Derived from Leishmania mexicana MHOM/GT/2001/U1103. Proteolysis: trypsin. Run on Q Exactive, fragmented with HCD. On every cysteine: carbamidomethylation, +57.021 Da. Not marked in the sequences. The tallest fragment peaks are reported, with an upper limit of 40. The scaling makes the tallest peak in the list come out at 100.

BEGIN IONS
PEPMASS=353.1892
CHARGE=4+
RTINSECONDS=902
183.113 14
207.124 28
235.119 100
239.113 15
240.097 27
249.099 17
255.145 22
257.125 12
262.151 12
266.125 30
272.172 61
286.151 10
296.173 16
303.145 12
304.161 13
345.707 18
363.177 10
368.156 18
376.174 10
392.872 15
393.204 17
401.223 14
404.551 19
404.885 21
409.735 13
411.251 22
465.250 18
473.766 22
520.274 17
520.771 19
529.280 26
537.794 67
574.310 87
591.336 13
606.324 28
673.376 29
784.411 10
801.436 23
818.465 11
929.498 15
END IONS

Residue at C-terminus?
Arginine (R).

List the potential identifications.
TPHQQQVYRPR
Probability correct: 99%

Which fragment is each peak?
207.124 (internal PH-CO), 235.119 (internal PH), 255.145 (y2-NH3), 257.125 (internal QQ), 266.125 (internal HQ), 272.172 (y2), 296.173 (y4 2+), 345.707 (y5 2+), 363.177 (internal PHQ), 401.223 (y6-NH3 2+), 404.551 (y9 3+), 404.885 (y9 3+ iso1), 409.735 (y6 2+), 411.251 (y3-NH3), 465.250 (y7-NH3 2+), 473.766 (y7 2+), 529.280 (y8-NH3 2+), 537.794 (y8 2+), 574.310 (y4-NH3), 591.336 (y4), 606.324 (y9 2+), 673.376 (y5-NH3), 801.436 (y6-NH3), 818.465 (y6), 929.498 (y7-NH3)

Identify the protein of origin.
Uncharacterized protein (LMXM_27_2010, E9AZA5), residues 67 to 77.